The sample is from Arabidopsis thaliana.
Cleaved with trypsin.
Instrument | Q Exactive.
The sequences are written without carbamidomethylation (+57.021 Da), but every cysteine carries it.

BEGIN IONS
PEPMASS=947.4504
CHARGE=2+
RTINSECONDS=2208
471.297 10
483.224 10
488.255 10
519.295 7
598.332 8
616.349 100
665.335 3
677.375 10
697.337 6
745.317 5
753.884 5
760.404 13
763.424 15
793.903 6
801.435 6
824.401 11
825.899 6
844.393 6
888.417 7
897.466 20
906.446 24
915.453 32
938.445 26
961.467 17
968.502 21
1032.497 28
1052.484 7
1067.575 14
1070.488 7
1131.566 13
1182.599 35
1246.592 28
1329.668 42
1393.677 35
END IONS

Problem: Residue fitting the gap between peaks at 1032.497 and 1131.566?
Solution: A difference of 99.069 is observed; it matches valine (V), residue mass 99.068.

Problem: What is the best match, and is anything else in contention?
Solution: ENGSLFDVAHM(ox)CGLSLK
ID confidence: 0.99
Other possibilities: none found

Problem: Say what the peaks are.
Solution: 483.22 b5-H2O; 665.34 y12-CH4SO 2+; 677.38 y6; 697.34 y12 2+; 745.32 b7-H2O; 753.88 y13 2+; 760.40 y7-CH4SO; 793.90 y15-CH4SO 2+; 824.40 y7; 825.90 y15 2+; 844.39 b8-H2O; 897.47 y8-CH4SO; 938.45 precursor-H2O 2+; 961.47 y8; 968.50 y9-CH4SO; 1032.50 y9; 1052.48 b10-H2O; 1070.49 b10; 1131.57 y10; 1182.60 y11-CH4SO; 1246.59 y11; 1329.67 y12-CH4SO; 1393.68 y12

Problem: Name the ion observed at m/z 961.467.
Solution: At m/z 961.467: y8, corresponding to the last 8 residues (HMCGLSLK), charge 1+.